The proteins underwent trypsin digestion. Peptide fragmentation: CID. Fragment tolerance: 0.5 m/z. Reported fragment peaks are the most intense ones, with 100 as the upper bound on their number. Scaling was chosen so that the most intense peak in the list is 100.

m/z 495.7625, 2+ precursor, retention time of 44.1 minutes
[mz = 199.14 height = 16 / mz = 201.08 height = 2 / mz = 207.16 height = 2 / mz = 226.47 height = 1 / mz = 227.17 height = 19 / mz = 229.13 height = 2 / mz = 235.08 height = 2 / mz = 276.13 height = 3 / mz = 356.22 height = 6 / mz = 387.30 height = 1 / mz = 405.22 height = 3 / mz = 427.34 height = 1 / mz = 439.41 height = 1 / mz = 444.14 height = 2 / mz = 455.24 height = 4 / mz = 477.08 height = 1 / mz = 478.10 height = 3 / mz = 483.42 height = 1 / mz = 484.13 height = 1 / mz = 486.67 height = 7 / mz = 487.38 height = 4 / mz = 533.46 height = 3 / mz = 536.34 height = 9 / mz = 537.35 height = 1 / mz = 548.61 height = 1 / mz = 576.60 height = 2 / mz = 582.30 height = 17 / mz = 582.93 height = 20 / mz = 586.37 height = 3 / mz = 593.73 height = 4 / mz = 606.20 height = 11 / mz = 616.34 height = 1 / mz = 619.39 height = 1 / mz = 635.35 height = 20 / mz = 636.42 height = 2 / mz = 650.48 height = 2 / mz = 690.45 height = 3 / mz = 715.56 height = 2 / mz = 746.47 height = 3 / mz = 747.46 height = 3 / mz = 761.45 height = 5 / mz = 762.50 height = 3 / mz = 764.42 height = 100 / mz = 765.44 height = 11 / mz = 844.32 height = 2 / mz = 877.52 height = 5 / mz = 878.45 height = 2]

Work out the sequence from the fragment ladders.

The precursor's neutral mass is 989.510 Da, given m/z 495.7625 and charge 2+.

y series, reading in from the C-terminus, initial value water plus a proton (19.018):
y2 276.13: +257.11 = a gap consistent with A + W, or E + K/Q, or R + T
y3 405.22: +129.09 = E
y4 536.34: +131.12 = M
y5 635.35: +99.01 = V
y6 764.42: +129.07 = E
y7 877.52: +113.10 = L/I
Beyond the last y ion, up to the whole peptide (MH+): 113.00 = L/I

b ions read from the N-terminal end; the starting point is a proton (1.007):
b2 227.17: +226.16 = a gap consistent with E + P, or L/I + L/I
b3 356.22: +129.05 = E
b4 455.24: +99.02 = V
b5 586.37: +131.13 = M
Delta (MH+ - H2O - last b): 386.14 = residues left unassigned

These singly charged ions give only part of the sequence: LLEVME[257.11 Da]. L stands for leucine or isoleucine, which have the same mass.

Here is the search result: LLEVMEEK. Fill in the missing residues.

257.11: EK, 257.138 by calculation
Its calculated mass is 989.510 Da, and the precursor gives 989.510.

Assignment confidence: 99%
Peak identities: 276.13 [y2] | 405.22 [y3] | 536.34 [y4] | 635.35 [y5] | 764.42 [y6] | 877.52 [y7] | 227.17 [b2] | 356.22 [b3] | 455.24 [b4] | 586.37 [b5] | 746.47 [y6-H2O] | 199.14 [a2] | 537.35 [y4 13C] | 636.42 [y5 13C] | 765.44 [y6 13C] | 878.45 [y7 13C]